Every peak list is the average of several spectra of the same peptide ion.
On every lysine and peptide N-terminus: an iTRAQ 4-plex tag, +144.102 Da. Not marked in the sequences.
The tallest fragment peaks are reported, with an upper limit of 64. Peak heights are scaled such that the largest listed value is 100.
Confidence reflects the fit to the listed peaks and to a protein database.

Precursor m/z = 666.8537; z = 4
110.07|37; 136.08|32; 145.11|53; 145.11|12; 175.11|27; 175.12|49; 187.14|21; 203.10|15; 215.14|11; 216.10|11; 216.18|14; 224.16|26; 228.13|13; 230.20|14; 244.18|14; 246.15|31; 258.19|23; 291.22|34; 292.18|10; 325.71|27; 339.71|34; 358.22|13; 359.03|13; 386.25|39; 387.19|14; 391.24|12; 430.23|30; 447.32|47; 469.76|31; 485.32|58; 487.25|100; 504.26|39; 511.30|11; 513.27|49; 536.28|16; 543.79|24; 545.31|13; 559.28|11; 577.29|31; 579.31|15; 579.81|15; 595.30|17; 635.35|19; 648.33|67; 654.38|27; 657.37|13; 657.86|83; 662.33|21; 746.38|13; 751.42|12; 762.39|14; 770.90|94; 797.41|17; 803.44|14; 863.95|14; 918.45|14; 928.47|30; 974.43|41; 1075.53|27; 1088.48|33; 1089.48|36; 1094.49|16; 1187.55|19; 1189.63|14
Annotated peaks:
  175.12 y1
  447.32 y2
  224.16 y2++
  657.86 y9++
  770.90 y11++
  863.95 y13++
  928.47 y14++
  339.71 b3++
  469.76 b5++
  513.27 b6++
  545.31 y3-NH3
  762.39 y11-NH3++
  504.26 b6-H2O++
  145.11 cleaved tag
Best match: KNFMESVPEPRPSEWDKR
Certainty: probable
Modifications: only the fixed ones | Chemical formula: C110[13C]9H186N31[15N]3O33S | Matched intensity: 33% | Bonds covered: 8 of 17 | Stretches of unproven order: K1-F3, P8-E9, P10-D16

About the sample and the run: Taxonomy: Plasmodium falciparum. The experiment used HCD for fragmentation.